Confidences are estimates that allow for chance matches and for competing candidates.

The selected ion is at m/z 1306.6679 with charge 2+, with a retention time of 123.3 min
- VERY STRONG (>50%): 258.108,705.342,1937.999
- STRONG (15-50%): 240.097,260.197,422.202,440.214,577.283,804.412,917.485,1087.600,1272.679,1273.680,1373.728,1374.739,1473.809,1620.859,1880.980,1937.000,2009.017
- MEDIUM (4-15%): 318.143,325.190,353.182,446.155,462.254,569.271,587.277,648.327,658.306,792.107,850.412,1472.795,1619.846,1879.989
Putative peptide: EQISFAGPYFVTGQGLLVGADSDIK
Reliability: 99%
PTMs: none | Formula: C119H182N28O38 | Share of listed intensity explained: 74% | Observed mass: 2611.321 Da | Order not fixed by the main ion series: E1-Q2, I3-A6, P8-F10, G13-Q14, G15-L16, G19-A20, S22-D23, I24-K25
Ion assignments: 240.10: b2-H2O+, 258.11: b2+, 260.20: y2+, 318.14: internal-GPY, 353.18: b3-H2O+, 440.21: b4-H2O+, 462.25: y4+, 577.28: y5+, 587.28: b5-H2O+, 705.34: y7+, 804.41: y8+, 917.49: y9+, 1087.60: y11+, 1272.68: y13+, 1273.68: y13+ 13C, 1373.73: y14+, 1374.74: y14+ 13C, 1472.80: y15+, 1879.99: y18+, 1937.00: y19+, 1938.00: y19+ 13C

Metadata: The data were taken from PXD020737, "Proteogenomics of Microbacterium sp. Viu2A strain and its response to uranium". Material from Microbacterium sp. was analysed. Protease for the digest: trypsin. Measured on Q Exactive HF.